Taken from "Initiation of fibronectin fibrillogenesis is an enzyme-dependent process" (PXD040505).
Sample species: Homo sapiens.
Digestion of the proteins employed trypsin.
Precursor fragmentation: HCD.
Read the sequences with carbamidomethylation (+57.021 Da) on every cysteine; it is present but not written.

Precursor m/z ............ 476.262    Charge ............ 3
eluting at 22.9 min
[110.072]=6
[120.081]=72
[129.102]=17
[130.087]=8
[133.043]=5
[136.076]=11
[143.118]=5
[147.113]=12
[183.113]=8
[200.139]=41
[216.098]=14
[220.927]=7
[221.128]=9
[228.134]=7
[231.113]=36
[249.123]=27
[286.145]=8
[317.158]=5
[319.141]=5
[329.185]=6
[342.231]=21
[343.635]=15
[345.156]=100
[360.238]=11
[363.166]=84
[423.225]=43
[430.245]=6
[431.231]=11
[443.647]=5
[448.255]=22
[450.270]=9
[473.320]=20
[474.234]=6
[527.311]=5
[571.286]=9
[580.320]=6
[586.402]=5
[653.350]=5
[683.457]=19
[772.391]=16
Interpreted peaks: y1 at 147.113, y3 at 360.238, y4 at 473.320, y5 at 586.402, y6 at 683.457, y6++ at 342.231, y8++ at 450.270, y1-H2O at 129.102, y1-NH3 at 130.087, y9-NH3++ at 527.311
Leading candidate: NNQK(+43.01)SEPLIGRK 50% or (+43.01)-NNQKSEPLIGRK 40%
Measured neutral mass: 1425.764 Da